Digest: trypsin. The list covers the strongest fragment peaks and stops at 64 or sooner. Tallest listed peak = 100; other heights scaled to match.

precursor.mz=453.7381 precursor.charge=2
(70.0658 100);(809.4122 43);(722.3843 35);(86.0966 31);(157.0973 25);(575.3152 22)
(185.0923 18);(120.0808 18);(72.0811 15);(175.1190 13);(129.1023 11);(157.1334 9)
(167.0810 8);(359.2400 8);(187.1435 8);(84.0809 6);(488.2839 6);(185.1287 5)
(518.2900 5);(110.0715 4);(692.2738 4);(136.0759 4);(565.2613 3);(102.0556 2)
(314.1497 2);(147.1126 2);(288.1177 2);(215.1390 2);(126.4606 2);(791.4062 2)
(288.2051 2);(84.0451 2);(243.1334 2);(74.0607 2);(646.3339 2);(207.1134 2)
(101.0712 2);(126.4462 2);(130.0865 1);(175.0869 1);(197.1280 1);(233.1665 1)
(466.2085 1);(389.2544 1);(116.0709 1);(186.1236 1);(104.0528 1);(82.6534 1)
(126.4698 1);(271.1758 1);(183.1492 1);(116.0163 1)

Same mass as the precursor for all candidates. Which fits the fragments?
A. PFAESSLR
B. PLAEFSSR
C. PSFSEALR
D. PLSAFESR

Answer: C
Matched b and y ions: 3 for A, 2 for B, 8 for C and 2 for D.

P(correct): 99%
Peaks accounted for:
  70.0658 immonium P
  84.0451 immonium E-H2O
  86.0966 immonium L/I
  102.0556 immonium E
  120.0808 immonium F
  157.0973 a2
  157.1334 AL-CO internal
  167.0810 b2-H2O
  175.1190 y1
  185.0923 b2
  185.1287 AL internal
  271.1758 y2-NH3
  288.1177 SEA internal
  288.2051 y2
  314.1497 b3-H2O
  359.2400 y3
  488.2839 y4
  575.3152 y5
  722.3843 y6
  791.4062 y7-H2O
  809.4122 y7